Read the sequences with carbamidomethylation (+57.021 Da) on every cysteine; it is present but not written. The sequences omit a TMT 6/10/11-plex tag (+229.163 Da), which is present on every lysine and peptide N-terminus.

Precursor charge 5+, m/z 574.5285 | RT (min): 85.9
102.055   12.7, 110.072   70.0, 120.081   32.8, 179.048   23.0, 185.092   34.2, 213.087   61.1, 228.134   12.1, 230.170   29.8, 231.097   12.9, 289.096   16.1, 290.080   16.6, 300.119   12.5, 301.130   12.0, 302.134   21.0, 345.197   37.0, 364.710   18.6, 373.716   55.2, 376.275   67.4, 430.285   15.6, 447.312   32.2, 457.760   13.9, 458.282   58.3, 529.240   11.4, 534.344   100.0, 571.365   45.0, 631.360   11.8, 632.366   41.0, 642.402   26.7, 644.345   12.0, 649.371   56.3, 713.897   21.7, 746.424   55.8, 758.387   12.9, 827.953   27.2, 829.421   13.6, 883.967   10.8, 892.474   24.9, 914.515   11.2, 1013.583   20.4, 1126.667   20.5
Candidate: DILATNGVIHYIDELLIPDSAK
Match confidence: confident
Modifications: only the fixed ones
Elemental formula: C125[13C]8H216N28[15N]2O39
Error: +0.4 ppm
Matched intensity: 84%
Cleavages seen: 16 of 21
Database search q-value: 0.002
Source protein: Transforming growth factor-beta-induced protein ig-h3 (TGFBI, Q15582)
Protein positions: 356-377
Protein's organism: Homo sapiens
Residues whose order the peaks leave open: T5-G7, I12-D13
Fragment ions:
102.055   12.7 = Imm-E, 110.072   70.0 = Imm-H, 120.081   32.8 = ?, 179.048   23.0 = ?, 185.092   34.2 = int. PD-CO, 213.087   61.1 = int. PD, 228.134   12.1 = ?, 230.170   29.8 = intact tag, 231.097   12.9 = ?, 289.096   16.1 = ?, 290.080   16.6 = ?, 300.119   12.5 = int. PDS, 301.130   12.0 = int. HY, 302.134   21.0 = ?, 345.197   37.0 = b1, 364.710   18.6 = y5-H2O^2, 373.716   55.2 = y5^2, 376.275   67.4 = y1, 430.285   15.6 = a2, 447.312   32.2 = y2, 457.760   13.9 = ?, 458.282   58.3 = b2, 529.240   11.4 = int. HYID, 534.344   100.0 = y3, 571.365   45.0 = b3, 631.360   11.8 = y4-H2O, 632.366   41.0 = b10^2, 642.402   26.7 = b4, 644.345   12.0 = ?, 649.371   56.3 = y4, 713.897   21.7 = b11^2, 746.424   55.8 = y5, 758.387   12.9 = ?, 827.953   27.2 = b13^2, 829.421   13.6 = ?, 883.967   10.8 = b14-NH3^2, 892.474   24.9 = b14^2, 914.515   11.2 = b7, 1013.583   20.4 = b8, 1126.667   20.5 = b9

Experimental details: Sample source (organism): Homo sapiens. Conditions of this sample: run type: fraction series; material: corneal stroma tissue (surgical lenticule); clinical group: myopia; tmt channels: low myopia (3 pools) and high myopia (3 pools); fraction: fraction 8. The sample was digested using trypsin. Note that the data were acquired on Q Exactive with HCD fragmentation.